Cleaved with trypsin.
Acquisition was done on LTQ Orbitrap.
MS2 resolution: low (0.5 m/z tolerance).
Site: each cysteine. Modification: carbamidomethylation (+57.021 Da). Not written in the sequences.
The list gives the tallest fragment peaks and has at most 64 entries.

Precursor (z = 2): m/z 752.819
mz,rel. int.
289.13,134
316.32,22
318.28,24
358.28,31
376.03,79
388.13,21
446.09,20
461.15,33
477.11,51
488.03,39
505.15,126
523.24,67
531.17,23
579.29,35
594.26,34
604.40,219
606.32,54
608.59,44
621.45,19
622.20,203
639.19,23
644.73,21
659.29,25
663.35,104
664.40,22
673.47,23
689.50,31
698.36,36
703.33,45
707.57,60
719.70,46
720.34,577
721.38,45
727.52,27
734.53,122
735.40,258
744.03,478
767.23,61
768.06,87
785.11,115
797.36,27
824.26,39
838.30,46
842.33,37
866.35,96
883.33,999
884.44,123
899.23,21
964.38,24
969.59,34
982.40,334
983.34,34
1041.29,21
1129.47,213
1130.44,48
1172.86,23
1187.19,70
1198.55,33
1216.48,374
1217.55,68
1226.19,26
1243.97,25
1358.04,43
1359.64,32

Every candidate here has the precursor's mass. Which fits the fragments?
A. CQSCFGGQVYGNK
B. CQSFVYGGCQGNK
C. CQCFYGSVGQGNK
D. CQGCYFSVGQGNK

The answer is B.

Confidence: very high
Fragment annotation:
289.13	b2
318.28	y3
358.28	b3-18
376.03	b3
446.09	y4
505.15	b4-18
523.24	b4
594.26	a5
604.40	b5-18
606.32	y5
622.20	b5
663.35	y6
664.40	y6 isotope
703.33	y7-17
720.34	y7
721.38	y7 isotope
744.03	precursor-18^2+
767.23	b6-18
785.11	b6
824.26	b7-18
842.33	b7
866.35	y8-17
883.33	y8
884.44	y8 isotope
899.23	b8
964.38	y9-18
982.40	y9
983.34	y9 isotope
1041.29	b9-18
1129.47	y10
1130.44	y10 isotope
1198.55	y11-18
1216.48	y11
1217.55	y11 isotope